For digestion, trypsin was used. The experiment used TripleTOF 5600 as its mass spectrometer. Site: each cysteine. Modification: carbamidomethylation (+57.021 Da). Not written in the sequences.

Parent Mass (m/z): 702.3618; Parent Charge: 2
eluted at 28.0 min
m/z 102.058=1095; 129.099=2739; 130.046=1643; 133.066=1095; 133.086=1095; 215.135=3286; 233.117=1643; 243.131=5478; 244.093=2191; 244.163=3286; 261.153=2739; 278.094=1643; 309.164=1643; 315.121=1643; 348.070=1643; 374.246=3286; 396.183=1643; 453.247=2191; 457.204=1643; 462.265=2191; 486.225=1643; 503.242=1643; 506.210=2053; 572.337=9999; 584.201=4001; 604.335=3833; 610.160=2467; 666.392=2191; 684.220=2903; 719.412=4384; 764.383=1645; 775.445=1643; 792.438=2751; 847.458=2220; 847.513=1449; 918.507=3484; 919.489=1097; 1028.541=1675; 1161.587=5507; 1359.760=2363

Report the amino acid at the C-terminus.
K = lysine.

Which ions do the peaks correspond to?
215.135,a2
243.131,b2
244.093,int(DQ)
261.153,y3
374.246,y4
486.225,b4
572.337,y6
719.412,y7
847.458,y8
918.507,y9
1028.541,y10-H2O
1161.587,y11

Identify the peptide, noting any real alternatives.
IEDQAQFPTLGGK
Estimated probability: 99%
Could also be: none

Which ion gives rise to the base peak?
Ion y6 is the peak at m/z 572.337: the last 6 residues (PTLGGK), charge 1+.

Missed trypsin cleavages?
No.

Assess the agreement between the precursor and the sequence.
By calculation the m/z is 702.3619, which means an error of -0.1 ppm.